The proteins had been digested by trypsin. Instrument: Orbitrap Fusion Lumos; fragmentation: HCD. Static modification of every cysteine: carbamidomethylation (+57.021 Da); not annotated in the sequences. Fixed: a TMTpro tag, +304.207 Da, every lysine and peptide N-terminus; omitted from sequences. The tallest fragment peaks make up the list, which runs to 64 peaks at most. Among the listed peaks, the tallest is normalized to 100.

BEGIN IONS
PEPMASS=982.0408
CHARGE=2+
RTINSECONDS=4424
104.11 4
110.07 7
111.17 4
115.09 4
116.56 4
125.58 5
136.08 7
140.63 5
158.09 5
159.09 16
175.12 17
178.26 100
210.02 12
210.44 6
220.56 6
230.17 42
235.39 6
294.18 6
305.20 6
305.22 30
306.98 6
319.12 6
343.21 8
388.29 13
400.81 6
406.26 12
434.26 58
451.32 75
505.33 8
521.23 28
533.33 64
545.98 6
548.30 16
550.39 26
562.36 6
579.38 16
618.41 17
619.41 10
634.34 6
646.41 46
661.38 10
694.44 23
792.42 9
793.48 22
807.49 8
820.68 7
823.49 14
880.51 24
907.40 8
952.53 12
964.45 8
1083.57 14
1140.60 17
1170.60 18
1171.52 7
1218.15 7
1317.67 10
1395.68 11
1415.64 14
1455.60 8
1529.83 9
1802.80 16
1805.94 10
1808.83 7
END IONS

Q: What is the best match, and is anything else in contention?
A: EVIFSMEEGSVK
Posterior probability: 99%
Could also be: -

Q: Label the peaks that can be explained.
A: y1 (451.32), y2 (550.39), y4 (694.44), y5 (823.49), y6 (952.53), y7 (1083.57), y8 (1170.60), y9 (1317.67), y11 (1529.83), b1 (434.26), b2 (533.33), b3 (646.41), b4 (793.48), b5 (880.51), b7 (1140.60), y3-H2O (619.41), b10-H2O (1395.68), a1 (406.26), a2 (505.33), a3 (618.41), whole tag (305.22)

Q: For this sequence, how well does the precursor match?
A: Calculation gives m/z 982.0387, hence an error of +2.1 ppm.

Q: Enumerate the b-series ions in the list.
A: b1, b2, b3, b4, b5 and b7.

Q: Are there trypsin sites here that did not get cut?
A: There are none.

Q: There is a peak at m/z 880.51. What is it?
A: m/z 880.51 is labelled b5, which refers to the first 5 residues (EVIFS), charge 1+.